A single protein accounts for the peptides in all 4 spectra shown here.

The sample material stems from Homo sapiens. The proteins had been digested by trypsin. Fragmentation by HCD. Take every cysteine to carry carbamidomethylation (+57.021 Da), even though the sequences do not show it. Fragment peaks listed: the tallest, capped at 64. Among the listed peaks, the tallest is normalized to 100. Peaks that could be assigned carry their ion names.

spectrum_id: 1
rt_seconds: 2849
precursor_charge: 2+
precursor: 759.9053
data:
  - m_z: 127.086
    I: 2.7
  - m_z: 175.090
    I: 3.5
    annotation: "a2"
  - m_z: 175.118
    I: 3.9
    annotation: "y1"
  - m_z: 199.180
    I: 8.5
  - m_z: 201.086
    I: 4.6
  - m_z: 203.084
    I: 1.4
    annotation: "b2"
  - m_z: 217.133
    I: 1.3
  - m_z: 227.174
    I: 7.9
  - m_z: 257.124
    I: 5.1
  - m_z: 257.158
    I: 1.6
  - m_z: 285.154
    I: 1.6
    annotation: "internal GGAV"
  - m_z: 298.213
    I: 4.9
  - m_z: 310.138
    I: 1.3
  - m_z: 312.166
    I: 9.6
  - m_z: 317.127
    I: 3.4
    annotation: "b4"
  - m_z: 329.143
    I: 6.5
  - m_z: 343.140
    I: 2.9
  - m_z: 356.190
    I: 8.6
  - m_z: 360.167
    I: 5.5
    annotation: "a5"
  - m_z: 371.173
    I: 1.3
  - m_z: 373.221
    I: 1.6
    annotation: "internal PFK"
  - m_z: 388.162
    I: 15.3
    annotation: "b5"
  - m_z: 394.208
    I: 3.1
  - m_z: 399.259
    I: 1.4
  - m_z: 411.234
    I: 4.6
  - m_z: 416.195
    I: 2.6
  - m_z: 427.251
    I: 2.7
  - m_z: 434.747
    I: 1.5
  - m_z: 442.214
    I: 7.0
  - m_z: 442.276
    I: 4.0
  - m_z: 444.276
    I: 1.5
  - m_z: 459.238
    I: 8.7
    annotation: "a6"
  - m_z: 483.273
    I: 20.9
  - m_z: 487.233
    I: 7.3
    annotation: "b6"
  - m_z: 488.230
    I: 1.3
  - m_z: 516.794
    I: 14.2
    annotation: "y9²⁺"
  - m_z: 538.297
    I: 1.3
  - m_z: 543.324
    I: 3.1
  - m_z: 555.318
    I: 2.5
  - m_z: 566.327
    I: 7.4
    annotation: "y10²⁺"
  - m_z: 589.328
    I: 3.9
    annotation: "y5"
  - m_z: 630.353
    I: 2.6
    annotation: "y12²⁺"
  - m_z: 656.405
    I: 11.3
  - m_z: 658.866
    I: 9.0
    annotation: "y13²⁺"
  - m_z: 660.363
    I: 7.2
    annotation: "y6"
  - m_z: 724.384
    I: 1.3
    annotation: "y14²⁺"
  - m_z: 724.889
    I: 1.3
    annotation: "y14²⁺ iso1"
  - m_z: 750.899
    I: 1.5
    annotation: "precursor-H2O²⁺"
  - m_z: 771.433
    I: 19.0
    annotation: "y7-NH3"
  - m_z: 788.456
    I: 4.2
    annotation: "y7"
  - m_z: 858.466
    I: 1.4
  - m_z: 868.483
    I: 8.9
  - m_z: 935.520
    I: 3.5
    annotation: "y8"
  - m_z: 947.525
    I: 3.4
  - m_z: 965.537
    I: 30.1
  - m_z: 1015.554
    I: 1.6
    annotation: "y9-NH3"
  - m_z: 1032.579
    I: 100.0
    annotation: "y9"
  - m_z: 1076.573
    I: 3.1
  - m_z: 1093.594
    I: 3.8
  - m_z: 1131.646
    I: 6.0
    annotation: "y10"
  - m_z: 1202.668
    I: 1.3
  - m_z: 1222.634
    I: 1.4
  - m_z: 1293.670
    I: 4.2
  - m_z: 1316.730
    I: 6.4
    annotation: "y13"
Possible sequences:
- AMGGAVPFKAALTER | 99%

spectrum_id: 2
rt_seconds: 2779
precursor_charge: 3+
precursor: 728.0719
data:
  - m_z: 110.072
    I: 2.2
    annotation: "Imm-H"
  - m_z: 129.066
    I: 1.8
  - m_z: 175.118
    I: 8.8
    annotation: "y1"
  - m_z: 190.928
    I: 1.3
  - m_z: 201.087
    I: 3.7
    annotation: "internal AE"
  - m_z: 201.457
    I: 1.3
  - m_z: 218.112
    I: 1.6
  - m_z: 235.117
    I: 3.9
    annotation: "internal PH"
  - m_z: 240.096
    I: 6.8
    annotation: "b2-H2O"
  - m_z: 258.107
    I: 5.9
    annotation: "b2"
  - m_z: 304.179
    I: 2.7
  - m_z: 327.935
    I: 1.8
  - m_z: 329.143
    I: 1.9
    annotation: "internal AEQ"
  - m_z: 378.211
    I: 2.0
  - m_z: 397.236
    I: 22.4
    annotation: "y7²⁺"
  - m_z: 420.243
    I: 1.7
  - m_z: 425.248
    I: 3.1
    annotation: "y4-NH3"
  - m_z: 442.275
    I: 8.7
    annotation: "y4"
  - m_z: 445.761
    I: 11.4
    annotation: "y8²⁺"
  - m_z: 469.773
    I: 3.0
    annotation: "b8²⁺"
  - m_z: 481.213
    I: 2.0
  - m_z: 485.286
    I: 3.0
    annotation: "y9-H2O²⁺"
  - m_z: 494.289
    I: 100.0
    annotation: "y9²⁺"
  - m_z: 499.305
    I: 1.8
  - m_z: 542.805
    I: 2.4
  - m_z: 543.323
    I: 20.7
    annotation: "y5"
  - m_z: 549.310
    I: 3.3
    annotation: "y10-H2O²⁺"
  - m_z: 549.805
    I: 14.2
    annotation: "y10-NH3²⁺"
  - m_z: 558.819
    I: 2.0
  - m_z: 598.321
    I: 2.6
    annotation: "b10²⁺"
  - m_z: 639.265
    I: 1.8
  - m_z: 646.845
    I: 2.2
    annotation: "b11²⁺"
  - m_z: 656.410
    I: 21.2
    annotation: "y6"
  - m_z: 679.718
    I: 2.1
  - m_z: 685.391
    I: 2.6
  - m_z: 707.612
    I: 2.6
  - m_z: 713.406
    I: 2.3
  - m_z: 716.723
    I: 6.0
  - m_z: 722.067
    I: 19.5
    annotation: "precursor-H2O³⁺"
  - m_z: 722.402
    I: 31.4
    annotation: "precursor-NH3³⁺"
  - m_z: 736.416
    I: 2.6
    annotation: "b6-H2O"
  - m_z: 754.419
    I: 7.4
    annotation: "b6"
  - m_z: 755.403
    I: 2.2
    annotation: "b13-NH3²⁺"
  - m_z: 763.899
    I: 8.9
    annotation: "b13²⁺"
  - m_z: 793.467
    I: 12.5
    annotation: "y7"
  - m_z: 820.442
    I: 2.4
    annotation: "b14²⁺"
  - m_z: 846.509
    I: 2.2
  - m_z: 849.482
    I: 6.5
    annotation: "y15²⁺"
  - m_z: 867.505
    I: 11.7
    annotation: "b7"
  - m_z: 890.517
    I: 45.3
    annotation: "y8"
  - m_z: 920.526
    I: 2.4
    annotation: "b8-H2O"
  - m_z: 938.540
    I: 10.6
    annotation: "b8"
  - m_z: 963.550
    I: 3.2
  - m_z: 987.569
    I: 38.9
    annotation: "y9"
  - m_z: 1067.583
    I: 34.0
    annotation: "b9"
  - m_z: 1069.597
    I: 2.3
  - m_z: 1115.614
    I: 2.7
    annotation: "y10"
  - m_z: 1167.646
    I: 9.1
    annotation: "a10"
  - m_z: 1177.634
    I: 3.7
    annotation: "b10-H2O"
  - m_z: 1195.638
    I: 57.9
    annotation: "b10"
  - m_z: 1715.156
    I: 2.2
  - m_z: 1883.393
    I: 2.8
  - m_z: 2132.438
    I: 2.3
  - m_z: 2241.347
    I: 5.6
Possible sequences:
- EQVQRLIAEQPPHLTPGIR | 99%

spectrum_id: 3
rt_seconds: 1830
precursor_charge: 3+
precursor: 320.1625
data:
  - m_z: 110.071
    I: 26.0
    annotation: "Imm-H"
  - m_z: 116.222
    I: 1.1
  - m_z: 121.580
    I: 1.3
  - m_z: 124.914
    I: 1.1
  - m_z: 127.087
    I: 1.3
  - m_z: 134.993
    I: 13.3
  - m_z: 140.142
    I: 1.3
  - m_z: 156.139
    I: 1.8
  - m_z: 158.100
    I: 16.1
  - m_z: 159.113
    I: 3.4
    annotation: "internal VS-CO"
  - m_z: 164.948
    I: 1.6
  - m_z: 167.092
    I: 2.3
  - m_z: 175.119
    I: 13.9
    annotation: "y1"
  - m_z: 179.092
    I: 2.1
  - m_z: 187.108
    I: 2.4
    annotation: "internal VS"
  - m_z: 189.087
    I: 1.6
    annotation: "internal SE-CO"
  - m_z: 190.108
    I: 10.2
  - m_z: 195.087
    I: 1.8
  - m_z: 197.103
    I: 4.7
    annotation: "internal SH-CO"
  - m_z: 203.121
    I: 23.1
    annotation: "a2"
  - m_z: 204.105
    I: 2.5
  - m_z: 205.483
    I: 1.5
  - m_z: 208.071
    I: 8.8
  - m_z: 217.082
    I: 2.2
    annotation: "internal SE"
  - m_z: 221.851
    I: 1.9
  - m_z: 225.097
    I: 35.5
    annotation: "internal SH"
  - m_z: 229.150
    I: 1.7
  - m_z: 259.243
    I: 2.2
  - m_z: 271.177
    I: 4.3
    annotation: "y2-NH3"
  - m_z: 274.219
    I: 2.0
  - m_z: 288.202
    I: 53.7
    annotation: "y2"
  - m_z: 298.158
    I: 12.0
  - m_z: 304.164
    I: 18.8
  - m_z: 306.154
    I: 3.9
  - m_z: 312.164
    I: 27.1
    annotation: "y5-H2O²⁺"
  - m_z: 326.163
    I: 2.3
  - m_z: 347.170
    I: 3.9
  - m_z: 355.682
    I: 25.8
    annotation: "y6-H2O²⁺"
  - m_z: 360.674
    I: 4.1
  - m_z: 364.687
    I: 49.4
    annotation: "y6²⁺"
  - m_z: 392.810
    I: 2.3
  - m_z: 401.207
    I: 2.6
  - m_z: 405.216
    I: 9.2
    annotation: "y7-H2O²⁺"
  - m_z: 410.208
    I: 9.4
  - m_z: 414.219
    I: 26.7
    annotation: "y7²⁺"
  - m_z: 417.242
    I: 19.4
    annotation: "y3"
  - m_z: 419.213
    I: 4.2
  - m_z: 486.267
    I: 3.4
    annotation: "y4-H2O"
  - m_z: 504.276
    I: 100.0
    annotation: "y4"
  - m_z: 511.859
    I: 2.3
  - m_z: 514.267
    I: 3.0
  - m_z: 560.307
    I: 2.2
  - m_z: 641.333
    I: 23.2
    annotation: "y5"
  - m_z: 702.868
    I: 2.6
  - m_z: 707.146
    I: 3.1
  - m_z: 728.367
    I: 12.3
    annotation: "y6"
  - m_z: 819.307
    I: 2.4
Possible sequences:
- MVSHSELR | 99%

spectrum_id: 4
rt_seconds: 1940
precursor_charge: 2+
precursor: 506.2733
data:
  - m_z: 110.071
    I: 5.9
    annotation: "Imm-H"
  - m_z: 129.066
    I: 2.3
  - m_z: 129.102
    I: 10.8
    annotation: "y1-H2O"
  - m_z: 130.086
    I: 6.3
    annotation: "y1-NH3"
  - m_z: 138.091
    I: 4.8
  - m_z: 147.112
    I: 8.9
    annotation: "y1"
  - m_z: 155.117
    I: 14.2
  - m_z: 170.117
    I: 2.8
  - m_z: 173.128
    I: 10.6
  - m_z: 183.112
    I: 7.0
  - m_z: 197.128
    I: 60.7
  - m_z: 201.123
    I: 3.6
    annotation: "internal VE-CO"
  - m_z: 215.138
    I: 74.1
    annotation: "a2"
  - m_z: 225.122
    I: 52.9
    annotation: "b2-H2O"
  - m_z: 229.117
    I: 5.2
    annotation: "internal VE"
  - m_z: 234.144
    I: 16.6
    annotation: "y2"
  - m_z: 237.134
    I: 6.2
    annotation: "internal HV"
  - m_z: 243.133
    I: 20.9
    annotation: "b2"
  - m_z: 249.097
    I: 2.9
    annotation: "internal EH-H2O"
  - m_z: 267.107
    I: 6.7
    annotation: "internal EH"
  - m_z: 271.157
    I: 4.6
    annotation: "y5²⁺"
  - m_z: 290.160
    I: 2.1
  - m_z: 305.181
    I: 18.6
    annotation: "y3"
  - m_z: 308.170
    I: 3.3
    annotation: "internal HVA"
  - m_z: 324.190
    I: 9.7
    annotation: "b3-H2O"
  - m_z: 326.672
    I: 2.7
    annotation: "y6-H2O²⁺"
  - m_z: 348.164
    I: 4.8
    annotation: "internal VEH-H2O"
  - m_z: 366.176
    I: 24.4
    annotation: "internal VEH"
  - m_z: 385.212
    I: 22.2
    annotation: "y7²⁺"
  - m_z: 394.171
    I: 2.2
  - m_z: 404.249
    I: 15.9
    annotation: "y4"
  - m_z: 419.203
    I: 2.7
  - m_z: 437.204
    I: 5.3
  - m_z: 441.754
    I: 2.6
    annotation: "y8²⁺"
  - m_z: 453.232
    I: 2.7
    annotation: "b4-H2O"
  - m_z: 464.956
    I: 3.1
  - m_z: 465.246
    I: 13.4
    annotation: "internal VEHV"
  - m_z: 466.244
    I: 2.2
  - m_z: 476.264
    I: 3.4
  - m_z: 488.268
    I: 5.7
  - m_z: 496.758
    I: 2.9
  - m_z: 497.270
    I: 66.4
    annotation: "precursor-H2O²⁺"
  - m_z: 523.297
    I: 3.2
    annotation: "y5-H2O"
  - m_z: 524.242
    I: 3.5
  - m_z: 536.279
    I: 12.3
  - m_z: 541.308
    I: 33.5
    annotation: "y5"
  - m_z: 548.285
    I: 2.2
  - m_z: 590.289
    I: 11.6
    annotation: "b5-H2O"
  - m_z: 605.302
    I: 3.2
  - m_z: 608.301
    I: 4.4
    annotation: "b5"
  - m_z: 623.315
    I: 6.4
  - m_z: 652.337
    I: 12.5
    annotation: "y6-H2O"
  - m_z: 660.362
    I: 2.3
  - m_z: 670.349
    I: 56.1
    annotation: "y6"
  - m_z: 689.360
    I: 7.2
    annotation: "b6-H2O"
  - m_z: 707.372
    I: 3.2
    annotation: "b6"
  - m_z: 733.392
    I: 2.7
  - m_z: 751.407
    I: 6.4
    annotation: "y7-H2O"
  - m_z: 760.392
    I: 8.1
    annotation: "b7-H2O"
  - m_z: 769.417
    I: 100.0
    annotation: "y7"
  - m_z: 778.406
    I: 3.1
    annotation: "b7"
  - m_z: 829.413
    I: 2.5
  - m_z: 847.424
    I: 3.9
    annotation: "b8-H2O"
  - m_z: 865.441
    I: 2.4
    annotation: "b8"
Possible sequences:
- [Acetyl]-SIVEHVASK | 99%

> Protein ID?
Phosphoserine phosphatase (PSPH, P78330).

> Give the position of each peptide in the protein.
MVSHSELR (1-8), AMGGAVPFKAALTER (51-65), EQVQRLIAEQPPHLTPGIR (74-92), SIVEHVASK (114-122).

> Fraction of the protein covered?
51 of 225 residues, which is 23%.